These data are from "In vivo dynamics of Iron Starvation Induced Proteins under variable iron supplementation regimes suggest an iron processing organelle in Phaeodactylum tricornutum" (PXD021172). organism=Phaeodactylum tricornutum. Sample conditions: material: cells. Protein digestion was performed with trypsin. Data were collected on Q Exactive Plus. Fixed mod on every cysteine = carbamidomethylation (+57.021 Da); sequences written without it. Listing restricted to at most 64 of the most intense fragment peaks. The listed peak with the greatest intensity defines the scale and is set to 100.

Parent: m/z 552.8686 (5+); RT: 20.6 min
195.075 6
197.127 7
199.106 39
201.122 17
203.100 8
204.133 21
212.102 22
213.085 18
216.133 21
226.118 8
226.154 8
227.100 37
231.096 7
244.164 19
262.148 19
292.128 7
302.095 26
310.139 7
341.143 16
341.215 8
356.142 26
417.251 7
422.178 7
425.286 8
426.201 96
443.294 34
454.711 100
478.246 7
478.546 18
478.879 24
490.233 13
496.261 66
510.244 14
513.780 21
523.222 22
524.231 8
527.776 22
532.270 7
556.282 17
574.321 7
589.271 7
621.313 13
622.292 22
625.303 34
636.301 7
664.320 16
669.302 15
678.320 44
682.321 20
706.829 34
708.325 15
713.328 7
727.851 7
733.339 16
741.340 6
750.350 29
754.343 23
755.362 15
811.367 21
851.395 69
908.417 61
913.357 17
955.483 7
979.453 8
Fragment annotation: no ion series assigned
Sequences that fit: unidentified
Measured neutral mass: 2759.307 Da